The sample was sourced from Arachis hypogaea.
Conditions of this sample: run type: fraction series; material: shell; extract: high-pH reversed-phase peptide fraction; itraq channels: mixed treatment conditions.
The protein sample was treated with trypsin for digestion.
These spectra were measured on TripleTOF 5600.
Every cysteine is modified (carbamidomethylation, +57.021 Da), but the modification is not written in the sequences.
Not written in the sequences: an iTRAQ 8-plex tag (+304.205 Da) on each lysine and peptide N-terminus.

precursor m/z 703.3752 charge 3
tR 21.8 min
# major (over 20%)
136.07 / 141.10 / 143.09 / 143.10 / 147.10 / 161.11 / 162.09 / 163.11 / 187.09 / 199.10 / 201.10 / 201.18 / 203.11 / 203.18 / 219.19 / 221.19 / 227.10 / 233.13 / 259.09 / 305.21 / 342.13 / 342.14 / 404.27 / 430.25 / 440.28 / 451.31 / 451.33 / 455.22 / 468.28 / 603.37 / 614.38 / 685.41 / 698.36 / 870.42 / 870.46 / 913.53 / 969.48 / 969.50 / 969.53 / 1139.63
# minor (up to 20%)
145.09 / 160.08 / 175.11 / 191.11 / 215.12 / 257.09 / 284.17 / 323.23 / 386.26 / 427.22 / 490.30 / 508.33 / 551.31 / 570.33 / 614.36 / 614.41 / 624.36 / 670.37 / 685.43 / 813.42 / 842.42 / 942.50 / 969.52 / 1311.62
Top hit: YTEN[+0.9840]GVPEDLAYK [0.98]
Modifications: deamidation on N4 | Formula: C81[13C]14H146N20[15N]2O31 | Precursor mass error: +4.9 ppm | Share of listed intensity explained: 28% | Bonds covered: 8 of 12 | From protein: Ketol-acid reductoisomerase, chloroplastic (Ahy_A08g039902, A0A445BXM8) | Taxon: Arachis hypogaea
Labelled peaks:
| m/z | ion |
|---|---|
| 440.28 | a1 |
| 451.33 | y1 |
| 455.22 | internal PEDL |
| 468.28 | b1 |
| 551.31 | b2-H2O |
| 570.33 | y7 2+ |
| 614.38 | y2 |
| 670.37 | a3 |
| 685.41 | y3 |
| 698.36 | b3 |
| 842.42 | a5 |
| 870.42 | b5 |
| 913.53 | y5 |
| 969.48 | b6 |
| 1139.63 | y7 |